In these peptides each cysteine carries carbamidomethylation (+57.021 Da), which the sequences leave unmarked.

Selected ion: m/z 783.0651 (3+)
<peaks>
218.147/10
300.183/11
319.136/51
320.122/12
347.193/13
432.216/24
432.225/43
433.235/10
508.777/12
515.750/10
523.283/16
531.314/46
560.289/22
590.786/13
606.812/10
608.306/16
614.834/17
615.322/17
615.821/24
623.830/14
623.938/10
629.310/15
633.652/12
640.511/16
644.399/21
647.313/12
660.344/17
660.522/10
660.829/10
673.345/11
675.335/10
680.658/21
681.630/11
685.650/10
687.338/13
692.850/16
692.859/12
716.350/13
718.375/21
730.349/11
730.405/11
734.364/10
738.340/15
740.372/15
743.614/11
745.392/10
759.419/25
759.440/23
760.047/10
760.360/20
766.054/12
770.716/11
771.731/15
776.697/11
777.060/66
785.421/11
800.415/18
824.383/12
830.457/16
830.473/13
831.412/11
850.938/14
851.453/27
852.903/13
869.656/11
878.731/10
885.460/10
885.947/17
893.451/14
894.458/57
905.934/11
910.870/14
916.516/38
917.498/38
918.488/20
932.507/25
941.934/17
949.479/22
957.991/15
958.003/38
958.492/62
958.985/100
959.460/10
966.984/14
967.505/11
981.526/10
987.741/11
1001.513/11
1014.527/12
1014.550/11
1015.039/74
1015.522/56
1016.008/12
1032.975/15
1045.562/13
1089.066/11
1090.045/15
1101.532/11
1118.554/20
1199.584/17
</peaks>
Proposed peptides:
1) NGFIQSLKDDPSQSAN[+0.9840]LLAEAK - 98%
PTMs: deamidation on N16
Formula: C101H163N27O37
Calculated monoisotopic mass: 2346.1703 Da
Precursor error: +1.3 ppm
Share of listed intensity explained: 45%
Cleavages seen: 15 of 21
Protein match: Immunoglobulin G-binding protein A (spa, P38507)
Species: Staphylococcus aureus
Observed mass: 2346.173 Da
Order not shown by the fragments: N1-F3, L7-K8, L18-A19, A21-K22
Fragment assignments: {"218.147": "y2", "319.136": "b3", "347.193": "y3", "432.225": "b4", "523.283": "y10²⁺", "531.314": "y5", "560.289": "b5", "606.812": "y12-NH3²⁺", "608.306": "b11²⁺", "615.322": "y12²⁺", "615.821": "y12²⁺ 13C", "629.310": "b6-H2O", "644.399": "y6", "647.313": "b6", "730.349": "y14²⁺", "759.419": "y7", "777.060": "parent-H2O³⁺", "830.457": "y8", "850.938": "y16²⁺", "885.460": "y17-H2O²⁺", "885.947": "y17-NH3²⁺", "894.458": "y17²⁺", "917.498": "y9", "949.479": "y18-H2O²⁺", "958.492": "y18²⁺", "958.985": "y18²⁺ 13C", "1015.039": "y19²⁺", "1045.562": "y10", "1101.532": "b10-NH3", "1118.554": "b10"}

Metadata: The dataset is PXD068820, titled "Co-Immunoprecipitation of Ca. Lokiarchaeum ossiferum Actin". The specimen is from Candidatus Lokiarchaeum ossiferum. The sample: material: formaldehyde-crosslinked cell lysate; treatment: IgG beads (control); extract: immunoprecipitation, on-bead digest. Digestion was done with trypsin. Tandem mass spectra were obtained on timsTOF HT.